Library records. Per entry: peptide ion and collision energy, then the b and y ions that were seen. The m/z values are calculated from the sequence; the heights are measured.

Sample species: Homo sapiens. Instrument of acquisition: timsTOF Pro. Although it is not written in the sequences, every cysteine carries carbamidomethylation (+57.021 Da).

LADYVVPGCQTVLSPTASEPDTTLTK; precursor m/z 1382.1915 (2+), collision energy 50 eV
300.155	21	b3
361.245	38	y3
462.292	44	y4
463.219	32	b4
562.287	30	b5
563.340	23	y5
661.356	100	b6
758.408	12	b7
775.420	14	y7
815.430	13	b8
975.460	12	b9
991.494	12	y9
1062.531	6	y10
1103.519	18	b10
1260.632	26	y12
1303.635	17	b12
1347.664	6	y13
1416.719	14	b13
1460.748	27	y14

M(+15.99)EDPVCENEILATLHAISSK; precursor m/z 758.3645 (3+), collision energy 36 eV
277.085	78	b2
321.177	37	y3
392.112	100	b3
428.748	33	y8(2+)
434.261	29	y4
464.267	63	y9(2+)
489.165	32	b4
505.298	44	y5
520.809	46	y10(2+)
577.351	25	y11(2+)
588.233	41	b5
641.872	45	y12(2+)
642.357	78	y6
698.893	71	y13(2+)
748.264	33	b6
755.441	30	y7
763.415	33	y14(2+)
843.430	56	y15(2+)
856.489	47	y8
877.307	23	b7
892.964	24	y16(2+)
920.416	22	b16(2+)
927.526	85	y9
941.491	77	y17(2+)
976.958	12	b17(2+)
991.350	38	b8
999.004	54	y18(2+)
1040.610	72	y10
1063.525	15	y19(2+)
1120.392	23	b9
1153.694	12	y11
1233.476	20	b10
1282.737	4	y12
1525.822	26	y14

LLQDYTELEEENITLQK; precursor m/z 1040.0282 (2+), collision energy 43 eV
275.171	45	y2
355.234	56	b3
388.255	39	y3
470.261	51	b4
489.303	74	y4
602.387	33	y5
633.324	100	b5
716.430	36	y6
734.372	60	b6
845.473	57	y7
863.415	60	b7
974.515	46	y8
976.499	39	b8
1103.558	41	y9
1105.541	17	b9
1216.642	24	y10
1234.584	31	b10
1345.685	38	y11
1446.732	28	y12
1477.669	15	b12
1590.753	47	b13

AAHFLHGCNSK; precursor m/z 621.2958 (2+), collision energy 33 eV
280.140	80	b3
540.293	93	b5
565.240	100	y5
702.299	46	y6
815.383	89	y7

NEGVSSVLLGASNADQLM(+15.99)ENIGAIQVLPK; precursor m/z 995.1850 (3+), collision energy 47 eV
244.093	54	b2
244.166	100	y2
301.114	78	b3
357.250	79	y3
400.183	74	b4
456.318	16	y4
487.215	45	b5
526.827	43	y10(2+)
574.247	100	b6
584.377	78	y5
664.866	85	y12(2+)
673.315	56	b7
697.461	77	y6
721.408	51	y13(2+)
768.498	75	y7
786.399	79	b8
825.519	74	y8
899.483	43	b9
938.603	62	y9
956.505	57	b10
979.007	12	y18(2+)
1027.542	29	b11
1043.036	53	y20(2+)
1052.646	76	y10
1099.578	52	y21(2+)
1114.574	12	b12
1181.689	12	y11
1299.654	60	b14
1328.724	44	y12
1414.681	68	b15
1441.808	66	y13
1542.739	48	b16
1655.823	94	b17

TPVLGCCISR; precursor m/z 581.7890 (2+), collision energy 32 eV
262.151	48	y2
298.176	28	b3
375.235	15	y3
411.260	22	b4
535.266	19	y4
695.296	15	y5
752.318	100	y6
865.402	65	y7
964.470	41	y8
1061.523	13	y9

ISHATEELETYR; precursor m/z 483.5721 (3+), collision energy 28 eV
409.219	91	b4
439.230	82	y3
510.267	100	b5
568.273	92	y4
639.310	60	b6
681.357	65	y5
768.352	77	b7
810.399	17	y6
881.436	58	b8

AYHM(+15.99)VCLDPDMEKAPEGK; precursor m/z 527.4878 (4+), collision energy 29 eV
372.167	64	b3
430.230	100	y4
501.267	58	y5
519.202	11	b4
551.266	65	y10(2+)
608.779	41	y11(2+)
618.270	81	b5
629.362	36	y6
675.270	61	b11(2+)
745.337	33	y13(2+)
758.404	38	y7
778.301	48	b6
889.445	75	y8
952.405	23	b16(2+)
1004.472	62	y9
1101.525	41	y10

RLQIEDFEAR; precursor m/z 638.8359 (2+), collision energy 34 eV
246.156	45	y2
375.199	30	y3
398.251	35	b3
511.335	6	b4
522.267	100	y4
637.294	27	y5
640.378	57	b5
755.405	72	b6
879.421	6	y7
902.473	29	b7
1007.479	29	y8
1031.516	37	b8
1102.553	35	b9
1120.563	17	y9

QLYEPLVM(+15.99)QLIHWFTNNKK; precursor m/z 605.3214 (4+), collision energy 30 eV
469.248	20	y7(2+)
503.294	47	y4
534.256	51	b4
537.778	41	y8(2+)
594.320	100	y9(2+)
604.341	27	y5
631.309	33	b5
650.862	63	y10(2+)
714.891	66	y11(2+)
744.393	21	b6
751.410	29	y6
788.409	41	y12(2+)
837.943	21	y13(2+)
843.461	42	b7
937.489	44	y7
943.011	23	y15(2+)
1428.775	8	y11

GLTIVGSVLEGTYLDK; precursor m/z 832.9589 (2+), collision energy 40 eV
262.140	72	y2
272.160	47	b3
375.224	49	y3
385.245	35	b4
484.313	63	b5
538.287	61	y4
541.334	71	b6
628.366	78	b7
639.335	48	y5
696.356	100	y6
727.435	61	b8
825.399	48	y7
840.519	51	b9
938.483	56	y8
1037.551	44	y9
1124.583	21	y10
1181.605	95	y11
1280.673	26	y12